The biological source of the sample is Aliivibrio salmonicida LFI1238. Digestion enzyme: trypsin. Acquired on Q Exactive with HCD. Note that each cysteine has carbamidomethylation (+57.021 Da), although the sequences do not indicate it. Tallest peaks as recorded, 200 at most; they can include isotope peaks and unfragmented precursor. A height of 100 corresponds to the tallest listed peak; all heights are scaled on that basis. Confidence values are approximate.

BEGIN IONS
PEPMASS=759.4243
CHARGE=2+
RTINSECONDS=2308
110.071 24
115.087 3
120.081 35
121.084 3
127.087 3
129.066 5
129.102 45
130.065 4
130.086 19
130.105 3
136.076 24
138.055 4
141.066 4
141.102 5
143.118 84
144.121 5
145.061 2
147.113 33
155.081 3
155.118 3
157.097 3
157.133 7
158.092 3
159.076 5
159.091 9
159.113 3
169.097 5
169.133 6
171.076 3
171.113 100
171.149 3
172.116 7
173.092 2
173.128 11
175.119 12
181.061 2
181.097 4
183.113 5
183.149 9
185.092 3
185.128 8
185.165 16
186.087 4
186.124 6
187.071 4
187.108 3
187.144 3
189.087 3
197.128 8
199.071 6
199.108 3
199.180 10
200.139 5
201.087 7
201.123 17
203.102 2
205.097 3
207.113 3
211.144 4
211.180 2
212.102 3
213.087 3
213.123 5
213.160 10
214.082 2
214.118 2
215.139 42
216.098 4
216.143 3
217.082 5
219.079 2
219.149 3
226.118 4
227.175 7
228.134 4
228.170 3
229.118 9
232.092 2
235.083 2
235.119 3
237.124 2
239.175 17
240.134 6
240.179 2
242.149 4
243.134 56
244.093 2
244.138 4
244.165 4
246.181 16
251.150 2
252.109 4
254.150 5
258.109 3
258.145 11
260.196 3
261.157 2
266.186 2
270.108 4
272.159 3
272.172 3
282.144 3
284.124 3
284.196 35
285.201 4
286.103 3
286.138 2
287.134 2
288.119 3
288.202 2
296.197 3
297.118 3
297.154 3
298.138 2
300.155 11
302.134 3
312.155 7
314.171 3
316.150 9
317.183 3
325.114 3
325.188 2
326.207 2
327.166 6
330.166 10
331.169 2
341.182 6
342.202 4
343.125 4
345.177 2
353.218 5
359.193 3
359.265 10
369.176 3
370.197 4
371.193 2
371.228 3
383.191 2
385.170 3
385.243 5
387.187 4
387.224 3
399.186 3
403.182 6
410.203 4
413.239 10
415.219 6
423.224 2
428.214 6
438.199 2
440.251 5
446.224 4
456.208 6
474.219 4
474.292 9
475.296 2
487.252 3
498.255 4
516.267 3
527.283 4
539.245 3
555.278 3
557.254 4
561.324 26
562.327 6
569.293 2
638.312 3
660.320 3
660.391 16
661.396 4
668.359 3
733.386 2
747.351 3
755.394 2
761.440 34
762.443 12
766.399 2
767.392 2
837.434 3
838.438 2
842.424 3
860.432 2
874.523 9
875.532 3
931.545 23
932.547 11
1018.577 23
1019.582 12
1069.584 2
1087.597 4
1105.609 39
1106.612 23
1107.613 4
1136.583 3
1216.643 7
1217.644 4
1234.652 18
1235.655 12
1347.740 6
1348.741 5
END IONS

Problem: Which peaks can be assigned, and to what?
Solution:
147.113 y1
246.181 y2
359.265 y3
474.292 y4
561.324 y5
660.391 y6
761.440 y7
874.523 y8
931.545 y9
1018.577 y10
1105.609 y11
1234.652 y12
1347.740 y13
171.113 b2
284.196 b3
413.239 b4
129.102 y1-H2O
130.086 y1-NH3
228.170 y2-H2O
1087.597 y11-H2O
1216.643 y12-H2O
266.186 b3-H2O
569.293 b6-H2O
143.118 a2
385.243 a4
145.061 SG internal
159.113 VS-CO internal
169.097 VS-H2O internal
173.128 TV-CO internal
183.113 TV-H2O internal
185.165 VI-CO internal
187.108 VS internal
187.144 LT-CO internal
189.087 ES-CO internal
197.128 LT-H2O internal
199.071 ES-H2O internal
201.123 TV internal
213.160 VI internal
214.082 SSG-H2O internal
215.139 LT internal
217.082 ES internal
229.118 DI internal
232.092 SSG internal
240.134 SGL-H2O internal
243.134 IE internal
254.150 GLT-H2O internal
258.145 SGL internal
272.159 GLT internal
284.124 VSD-H2O internal
298.138 SDI-H2O internal
302.134 VSD internal
312.155 IES-H2O internal
316.150 SDI internal
330.166 IES internal
342.202 VIE internal
345.177 SSGL internal
359.193 SGLT internal
371.228 GLTV internal
403.182 TVSD internal
415.219 VSDI internal
130.105 y1-H2O 13C
144.121 a2 13C
172.116 b2 13C
216.143 LT internal 13C
244.138 IE internal 13C
285.201 b3 13C
331.169 IES internal 13C
475.296 y4 13C
562.327 y5 13C
661.396 y6 13C
762.443 y7 13C
875.532 y8 13C
932.547 y9 13C
1019.582 y10 13C
1106.612 y11 13C
1107.613 y11 13C2
1217.644 y12-H2O 13C
1235.655 y12 13C
1348.741 y13 13C

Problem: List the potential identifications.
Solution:
#1 AVIESSGLTVSDIVK 0.99

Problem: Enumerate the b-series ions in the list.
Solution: b2, b3 and b4.

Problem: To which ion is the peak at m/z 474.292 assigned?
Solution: That's y4 at m/z 474.292, in other words the last 4 residues (DIVK), charge 1+.